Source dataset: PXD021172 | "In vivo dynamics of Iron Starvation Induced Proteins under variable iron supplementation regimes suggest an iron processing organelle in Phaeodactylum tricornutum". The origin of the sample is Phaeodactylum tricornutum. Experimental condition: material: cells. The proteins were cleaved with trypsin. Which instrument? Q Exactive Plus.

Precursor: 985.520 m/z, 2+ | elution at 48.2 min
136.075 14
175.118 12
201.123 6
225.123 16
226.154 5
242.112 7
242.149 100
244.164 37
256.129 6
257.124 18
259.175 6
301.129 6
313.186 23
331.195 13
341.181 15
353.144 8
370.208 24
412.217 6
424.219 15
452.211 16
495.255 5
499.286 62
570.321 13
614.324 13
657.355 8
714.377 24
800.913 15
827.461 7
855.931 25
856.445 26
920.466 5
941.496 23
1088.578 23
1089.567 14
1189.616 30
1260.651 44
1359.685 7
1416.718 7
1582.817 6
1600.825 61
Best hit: IQQPSGVATFNLGSAPASPK, secure, 99%
Mods: none | Molecular formula: C87H140N24O28 | Theoretical neutral mass: 1969.0269 Da | Share of listed intensity explained: 83% | Cleavages seen: 13 of 19 | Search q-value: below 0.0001 | Source protein: Arf-GAP domain-containing protein (PTTT1_LOCUS2422, A0A8J9SMI8) | Position in protein: 583-602 | Order not shown by the fragments: I1-Q2, P4-V7, P16-A17, P19-K20
Assigned peaks:
* 225.123 = b2-17
* 226.154 = y2-18
* 242.112 = int. PSG
* 242.149 = b2
* 244.164 = y2
* 256.129 = int. SAP
* 257.124 = int. QQ
* 313.186 = y3-18
* 331.195 = y3
* 341.181 = int. PSGV
* 370.208 = b3
* 412.217 = int. PSGVA
* 499.286 = y5
* 570.321 = y6
* 657.355 = y7
* 714.377 = y8
* 800.913 = y17(2+)
* 827.461 = y9
* 855.931 = y18-18(2+)
* 856.445 = y18-17(2+)
* 920.466 = y19-17(2+)
* 941.496 = y10
* 1088.578 = y11
* 1189.616 = y12
* 1260.651 = y13
* 1582.817 = y17-18
* 1600.825 = y17